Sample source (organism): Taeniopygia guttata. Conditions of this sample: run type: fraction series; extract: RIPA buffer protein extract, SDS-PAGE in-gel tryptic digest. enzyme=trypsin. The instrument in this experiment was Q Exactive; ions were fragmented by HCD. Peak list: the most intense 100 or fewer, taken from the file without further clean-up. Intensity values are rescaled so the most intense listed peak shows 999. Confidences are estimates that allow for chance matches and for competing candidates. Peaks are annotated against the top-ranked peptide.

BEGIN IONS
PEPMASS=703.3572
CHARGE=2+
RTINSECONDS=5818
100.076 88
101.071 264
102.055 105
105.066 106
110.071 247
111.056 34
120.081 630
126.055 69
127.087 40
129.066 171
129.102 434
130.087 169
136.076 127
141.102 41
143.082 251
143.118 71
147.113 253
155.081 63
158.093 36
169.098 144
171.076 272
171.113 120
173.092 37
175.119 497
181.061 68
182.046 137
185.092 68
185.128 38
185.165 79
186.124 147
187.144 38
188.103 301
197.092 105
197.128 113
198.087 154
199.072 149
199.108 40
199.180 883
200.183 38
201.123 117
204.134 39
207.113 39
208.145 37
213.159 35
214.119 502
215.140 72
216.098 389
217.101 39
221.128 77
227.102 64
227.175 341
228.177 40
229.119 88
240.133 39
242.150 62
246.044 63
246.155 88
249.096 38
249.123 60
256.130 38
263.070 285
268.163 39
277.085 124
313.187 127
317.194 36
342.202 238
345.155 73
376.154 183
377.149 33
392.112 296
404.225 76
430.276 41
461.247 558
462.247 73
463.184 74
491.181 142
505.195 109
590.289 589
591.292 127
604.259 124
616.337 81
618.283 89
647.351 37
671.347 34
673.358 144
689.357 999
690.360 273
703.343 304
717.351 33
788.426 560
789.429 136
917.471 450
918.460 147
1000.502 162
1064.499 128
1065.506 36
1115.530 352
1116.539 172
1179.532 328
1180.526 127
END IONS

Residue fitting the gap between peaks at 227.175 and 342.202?
The interval measures 115.027 and matches aspartate (D), residue mass 115.027.

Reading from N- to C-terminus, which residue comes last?
Arginine (R).

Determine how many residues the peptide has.
Peptide length = 13 residues.

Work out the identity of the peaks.
175.12 y1 +R, 246.16 y2 +A, 317.19 y3 +A, 404.23 y4 +S, 461.25 y5 +G, 590.29 y6 +E, 689.36 y7 +V, 788.43 y8 +V, 917.47 y9 +E, 1064.50 y10 +M[Oxidation], 1179.53 y11 +D, 227.18 b2 +IL, 342.20 b3 +D, 618.28 b5 +M[Oxidation]E, 717.35 b6 +V, 158.09 y1-NH3, 671.35 y7-H2O, 1000.50 y10-CH4SO, 1115.53 y11-CH4SO, 199.18 a2, 198.09 int. GSA-H2O, 216.10 int. GSA, 376.15 int. LDM[Oxidation], 392.11 int. DM[Oxidation]E, 491.18 int. DM[Oxidation]EV, 505.20 int. LDM[Oxidation]E, 102.06 imm(E), 200.18 a2 isotope, 217.10 int. GSA isotope, 228.18 b2 isotope, 462.25 y5 isotope, 591.29 y6 isotope, 690.36 y7 isotope, 789.43 y8 isotope, 1065.51 y10 isotope, 1116.54 y11-CH4SO isotope, 1180.53 y11 isotope

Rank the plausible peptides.
* ILDM[Oxidation]EVVEGSAAR - 99%